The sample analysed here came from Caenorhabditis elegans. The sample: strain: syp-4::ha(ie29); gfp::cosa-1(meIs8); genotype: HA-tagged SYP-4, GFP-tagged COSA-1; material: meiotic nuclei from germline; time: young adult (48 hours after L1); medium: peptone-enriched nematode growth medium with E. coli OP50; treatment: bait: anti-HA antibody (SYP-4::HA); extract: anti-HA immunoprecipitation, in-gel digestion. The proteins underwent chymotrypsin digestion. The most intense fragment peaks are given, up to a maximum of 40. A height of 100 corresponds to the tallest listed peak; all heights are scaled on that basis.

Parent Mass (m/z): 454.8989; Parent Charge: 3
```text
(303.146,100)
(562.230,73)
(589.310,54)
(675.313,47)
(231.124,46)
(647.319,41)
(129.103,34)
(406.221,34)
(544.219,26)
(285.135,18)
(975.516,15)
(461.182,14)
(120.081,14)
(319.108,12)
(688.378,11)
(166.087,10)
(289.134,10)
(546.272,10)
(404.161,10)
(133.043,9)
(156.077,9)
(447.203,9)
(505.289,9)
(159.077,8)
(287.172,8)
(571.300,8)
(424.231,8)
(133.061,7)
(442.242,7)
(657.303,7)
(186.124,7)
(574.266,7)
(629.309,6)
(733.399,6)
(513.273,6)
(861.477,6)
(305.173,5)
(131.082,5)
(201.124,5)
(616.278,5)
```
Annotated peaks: imm. F 120.081; a2 131.082; imm. C(cam) 133.043; b2 159.077; y1 166.087; GK internal 186.124; VT internal 201.124; y2-H2O 285.135; TGK internal 287.172; C(+57.02)K internal 289.134; y2 303.146; b3 319.108; C(+57.02)KD internal 404.161; TGKH internal 424.231; b4 447.203; GC(+57.02)KD internal 461.182; b5-H2O 544.219; b5 562.230; y5-H2O 571.300; y5 589.310; a6 647.319; b6-H2O 657.303; b6 675.313; y6 688.378
Peptide call: TGC(+57.02)KDIVTGKHF 0.99
Cleavages seen: 8 of 11 | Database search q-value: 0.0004 | Organism: Caenorhabditis elegans | Stretches of unproven order: T1-G2, T8-K10